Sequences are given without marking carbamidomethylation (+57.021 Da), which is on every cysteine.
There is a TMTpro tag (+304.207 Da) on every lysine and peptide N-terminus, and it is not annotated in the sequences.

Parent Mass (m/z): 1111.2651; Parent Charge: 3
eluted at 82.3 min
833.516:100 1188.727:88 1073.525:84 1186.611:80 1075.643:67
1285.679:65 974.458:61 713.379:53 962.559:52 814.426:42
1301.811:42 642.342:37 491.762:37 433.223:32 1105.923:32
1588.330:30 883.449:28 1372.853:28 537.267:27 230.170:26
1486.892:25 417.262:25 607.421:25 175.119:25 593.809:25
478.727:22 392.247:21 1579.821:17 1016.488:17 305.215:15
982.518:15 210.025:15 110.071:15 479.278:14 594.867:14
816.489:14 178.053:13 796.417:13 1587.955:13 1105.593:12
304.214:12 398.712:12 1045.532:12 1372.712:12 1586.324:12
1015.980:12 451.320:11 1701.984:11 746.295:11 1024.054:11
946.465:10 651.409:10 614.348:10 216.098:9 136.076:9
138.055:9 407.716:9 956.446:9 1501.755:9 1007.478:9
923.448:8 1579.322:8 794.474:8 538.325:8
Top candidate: SSYATCVLVSEENTNAIIIEPEKR
Estimated confidence: almost certain
Mods: only the fixed ones
Molecular formula: C132[13C]14H241N33[15N]4O48S
Theoretical neutral mass: 3330.7627 Da
Precursor error: +3.2 ppm
Explained intensity: 75%
Cleavages seen: 22 of 23
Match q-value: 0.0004
Precursor neutral mass: 3330.773 Da
Order taken from the database: P21-E22
Fragment assignments: 136.076 [Imm-Y] | 175.119 [y1] | 216.098 [int(NT)] | 304.214 [y2++] | 305.215 [tag ion] | 392.247 [b1] | 417.262 [y4++] | 479.278 [b2] | 538.325 [y6++] | 594.867 [y7++] | 607.421 [y2] | 614.348 [a3] | 642.342 [b3] | 651.409 [y8++] | 713.379 [b4] | 794.474 [y11++] | 796.417 [b5-H2O] | 814.426 [b5] | 816.489 [y4-NH3] | 833.516 [y4] | 946.465 [a6] | 956.446 [b6-H2O] | 962.559 [y5] | 974.458 [b6] | 1024.054 [y15++] | 1045.532 [a7] | 1073.525 [b7] | 1075.643 [y6] | 1105.593 [precursor-NH3+++] | 1105.923 [precursor-NH3+++ M+1] | 1186.611 [b8] | 1188.727 [y7] | 1285.679 [b9] | 1301.811 [y8] | 1372.712 [b10] | 1372.853 [y9] | 1486.892 [y10] | 1501.755 [b11] | 1579.322 [b23++] | 1579.821 [b23++ M+1] | 1701.984 [y12]

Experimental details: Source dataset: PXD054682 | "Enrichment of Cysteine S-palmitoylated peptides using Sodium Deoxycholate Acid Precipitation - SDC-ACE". Organisms in this study: Acyrthosiphon pisum and Mus musculus. The study introduces SDC-ACE, an enrichment method for S-palmitoylated peptides based on their co-precipitation with sodium deoxycholate under acidic conditions. It is applied to mouse brain, to six mouse tissues compared by TMTpro labelling, and to brains of diabetic db/db mice versus wild type. Experimental condition: material: tissue membrane protein fraction (pooled TMT mix of six tissues); tmt channels: kidney, heart, brain, liver, brown adipose tissue, white adipose tissue (2 replicates each), tissue mixture; extract: SDC-ACE enriched de-palmitoylated peptides; method: TMTpro labelling, high pH RP fractionation, Orbitrap Exploris 480, HCD; fraction: high pH fraction 04. Proteins were cut into peptides with trypsin. Fragmentation type: HCD.